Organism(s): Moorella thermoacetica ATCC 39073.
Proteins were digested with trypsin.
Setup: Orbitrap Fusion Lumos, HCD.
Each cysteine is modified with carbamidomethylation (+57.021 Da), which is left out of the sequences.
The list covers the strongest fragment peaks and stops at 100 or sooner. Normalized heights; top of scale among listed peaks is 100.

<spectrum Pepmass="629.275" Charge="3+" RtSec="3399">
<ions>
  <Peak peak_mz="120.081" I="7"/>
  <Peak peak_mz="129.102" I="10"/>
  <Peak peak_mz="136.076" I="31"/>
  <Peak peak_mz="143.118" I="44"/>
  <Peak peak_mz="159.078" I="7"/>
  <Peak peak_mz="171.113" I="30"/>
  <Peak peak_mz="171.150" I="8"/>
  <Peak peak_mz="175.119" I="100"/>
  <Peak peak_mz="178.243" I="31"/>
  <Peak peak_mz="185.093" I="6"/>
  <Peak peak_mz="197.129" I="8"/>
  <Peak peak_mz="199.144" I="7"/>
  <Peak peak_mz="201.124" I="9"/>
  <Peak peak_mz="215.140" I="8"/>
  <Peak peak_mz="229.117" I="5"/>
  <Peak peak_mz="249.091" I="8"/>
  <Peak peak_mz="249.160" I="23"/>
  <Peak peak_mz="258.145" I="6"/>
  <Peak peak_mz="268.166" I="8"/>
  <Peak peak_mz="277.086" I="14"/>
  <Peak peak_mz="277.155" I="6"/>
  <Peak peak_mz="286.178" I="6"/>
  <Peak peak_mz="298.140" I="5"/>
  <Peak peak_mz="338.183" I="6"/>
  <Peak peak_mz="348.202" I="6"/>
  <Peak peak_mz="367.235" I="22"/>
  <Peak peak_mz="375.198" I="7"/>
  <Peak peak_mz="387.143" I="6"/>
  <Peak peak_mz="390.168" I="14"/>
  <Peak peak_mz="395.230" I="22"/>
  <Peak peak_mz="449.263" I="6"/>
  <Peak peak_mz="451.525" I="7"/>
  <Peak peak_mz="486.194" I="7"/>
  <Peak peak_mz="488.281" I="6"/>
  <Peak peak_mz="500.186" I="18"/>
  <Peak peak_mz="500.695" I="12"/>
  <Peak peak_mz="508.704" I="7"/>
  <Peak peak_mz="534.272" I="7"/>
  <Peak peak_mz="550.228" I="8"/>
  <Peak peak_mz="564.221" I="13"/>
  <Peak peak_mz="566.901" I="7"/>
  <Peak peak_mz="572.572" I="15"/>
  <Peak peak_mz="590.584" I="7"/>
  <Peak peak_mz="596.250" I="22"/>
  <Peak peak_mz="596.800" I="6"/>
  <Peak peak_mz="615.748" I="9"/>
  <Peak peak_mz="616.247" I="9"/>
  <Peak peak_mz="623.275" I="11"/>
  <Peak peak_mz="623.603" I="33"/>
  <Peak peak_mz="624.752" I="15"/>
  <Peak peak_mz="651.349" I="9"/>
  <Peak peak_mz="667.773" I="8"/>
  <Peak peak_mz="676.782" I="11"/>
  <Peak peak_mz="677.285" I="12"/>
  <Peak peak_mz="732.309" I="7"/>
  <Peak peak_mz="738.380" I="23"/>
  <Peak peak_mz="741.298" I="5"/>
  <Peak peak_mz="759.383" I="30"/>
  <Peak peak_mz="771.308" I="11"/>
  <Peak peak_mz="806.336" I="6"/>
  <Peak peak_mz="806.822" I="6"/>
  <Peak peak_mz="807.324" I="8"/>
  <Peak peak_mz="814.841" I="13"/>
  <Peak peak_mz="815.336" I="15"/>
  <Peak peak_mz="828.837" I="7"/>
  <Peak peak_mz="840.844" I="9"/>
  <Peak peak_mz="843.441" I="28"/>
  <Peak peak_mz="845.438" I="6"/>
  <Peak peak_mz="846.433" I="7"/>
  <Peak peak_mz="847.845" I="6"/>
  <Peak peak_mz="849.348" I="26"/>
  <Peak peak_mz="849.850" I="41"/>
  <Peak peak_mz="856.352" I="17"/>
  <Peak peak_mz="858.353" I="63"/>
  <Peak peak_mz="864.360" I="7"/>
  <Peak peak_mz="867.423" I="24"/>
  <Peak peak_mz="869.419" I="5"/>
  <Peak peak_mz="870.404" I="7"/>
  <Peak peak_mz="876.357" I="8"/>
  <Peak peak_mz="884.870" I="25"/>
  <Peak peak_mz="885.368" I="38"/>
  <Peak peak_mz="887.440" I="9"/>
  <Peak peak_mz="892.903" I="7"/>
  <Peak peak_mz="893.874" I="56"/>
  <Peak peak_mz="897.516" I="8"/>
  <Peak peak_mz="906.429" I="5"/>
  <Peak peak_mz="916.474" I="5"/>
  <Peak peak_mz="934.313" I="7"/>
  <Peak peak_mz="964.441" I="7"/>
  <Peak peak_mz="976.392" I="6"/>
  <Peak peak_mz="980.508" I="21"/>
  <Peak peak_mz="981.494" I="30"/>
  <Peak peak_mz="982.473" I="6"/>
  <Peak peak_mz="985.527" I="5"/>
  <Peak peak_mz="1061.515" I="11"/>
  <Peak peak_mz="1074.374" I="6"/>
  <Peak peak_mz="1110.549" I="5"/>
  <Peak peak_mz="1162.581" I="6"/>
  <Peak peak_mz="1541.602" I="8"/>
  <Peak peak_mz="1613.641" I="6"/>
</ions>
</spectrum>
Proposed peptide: VASFESNPEQPQLMDR with a calcium ion in place of two protons (+37.947 Da) (unlocalised) (0.90)
Assigned peaks: 175.119 -> y1 +R, 534.272 -> y4 +LMD, 759.383 -> y6 +PQ, 887.440 -> y7 +Q, 676.782 -> y11++, 741.298 -> y12++ +E, 814.841 -> y13++ +F, 858.353 -> y14++ +S, 572.572 -> y14+++, 893.874 -> y15++ +A, 596.250 -> y15+++, 171.113 -> b2 +VA, 258.145 -> b3 +S, 624.752 -> y10-NH3++, 667.773 -> y11-H2O++, 849.348 -> y14-H2O++, 849.850 -> y14-NH3++, 884.870 -> y15-H2O++, 885.368 -> y15-NH3++, 143.118 -> a2, 623.275 -> prec-H2O+++, 623.603 -> prec-NH3+++, 159.078 -> internal AS, 120.081 -> immonium F, 677.285 -> y11++ iso1, 815.336 -> y13++ iso1